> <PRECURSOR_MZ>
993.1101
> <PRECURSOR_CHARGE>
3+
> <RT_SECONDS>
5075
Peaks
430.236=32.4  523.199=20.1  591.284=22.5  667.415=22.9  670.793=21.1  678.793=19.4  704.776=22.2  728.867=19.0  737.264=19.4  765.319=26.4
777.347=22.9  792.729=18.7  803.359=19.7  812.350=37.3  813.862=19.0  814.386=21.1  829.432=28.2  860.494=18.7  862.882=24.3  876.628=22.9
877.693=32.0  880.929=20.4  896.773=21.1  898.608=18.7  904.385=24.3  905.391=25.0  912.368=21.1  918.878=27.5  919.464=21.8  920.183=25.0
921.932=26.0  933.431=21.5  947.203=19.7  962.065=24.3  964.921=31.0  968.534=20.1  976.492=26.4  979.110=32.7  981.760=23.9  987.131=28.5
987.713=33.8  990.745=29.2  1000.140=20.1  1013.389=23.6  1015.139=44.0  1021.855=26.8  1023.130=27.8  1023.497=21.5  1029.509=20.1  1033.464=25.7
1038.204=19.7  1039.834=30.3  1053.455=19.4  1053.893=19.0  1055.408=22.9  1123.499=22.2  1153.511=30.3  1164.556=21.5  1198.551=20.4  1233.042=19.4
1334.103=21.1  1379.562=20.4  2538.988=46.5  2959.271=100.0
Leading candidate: VIILNNWEM[Oxidation]C[Carbamidomethyl]ANM[Oxidation]FGTFEDTEDPAK - tentative
Neutral mass: 2976.308 Da
Annotation: 430.236 y4; 667.415 b6; 678.793 y12²⁺; 904.385 y8; 905.391 y8 13C; 1033.464 y9-H2O; 1053.893 y18-H2O²⁺; 2538.988 y21

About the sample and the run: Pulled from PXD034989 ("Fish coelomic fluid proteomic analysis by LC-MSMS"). The peptides result from digestion with trypsin. MS instrument: timsTOF Pro.